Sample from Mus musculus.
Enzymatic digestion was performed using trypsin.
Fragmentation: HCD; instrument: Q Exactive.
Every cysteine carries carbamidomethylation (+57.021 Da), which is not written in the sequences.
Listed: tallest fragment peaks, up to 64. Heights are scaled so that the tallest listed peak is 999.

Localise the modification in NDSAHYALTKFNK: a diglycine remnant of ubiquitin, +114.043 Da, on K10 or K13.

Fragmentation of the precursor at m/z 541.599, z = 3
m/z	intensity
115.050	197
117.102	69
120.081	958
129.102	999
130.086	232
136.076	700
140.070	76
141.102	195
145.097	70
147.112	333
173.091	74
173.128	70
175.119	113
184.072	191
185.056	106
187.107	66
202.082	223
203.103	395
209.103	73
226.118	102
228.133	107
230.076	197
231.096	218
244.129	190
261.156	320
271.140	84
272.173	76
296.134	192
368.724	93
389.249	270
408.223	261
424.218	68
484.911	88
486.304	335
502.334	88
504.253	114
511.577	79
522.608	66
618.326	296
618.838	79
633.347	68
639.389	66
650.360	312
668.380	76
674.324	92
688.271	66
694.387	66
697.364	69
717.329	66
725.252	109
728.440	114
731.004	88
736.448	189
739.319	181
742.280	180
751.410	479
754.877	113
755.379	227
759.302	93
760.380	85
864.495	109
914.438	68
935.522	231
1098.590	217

The assignment to K10 agrees with y1 at 147.112 and y3 at 408.223, while the assignment to K13 does not. K10 bears the modification, and the peptide is NDSAHYALTK[+114.0429]FNK.

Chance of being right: 0.90
What each peak is:
120.081: imm(F)
129.102: y1-H2O
130.086: y1-NH3
136.076: imm(Y)
147.112: y1
202.082: a2
209.103: internal-AH
230.076: b2
244.129: y2-NH3
261.156: y2
296.134: internal-SAH
408.223: y3
504.253: internal-K[+114.0429]FN
618.326: y9²⁺
650.360: y4
688.271: b6
697.364: y11²⁺
742.280: b7-NH3
751.410: y5
754.877: y12²⁺
759.302: b7
864.495: y6
935.522: y7
1098.590: y8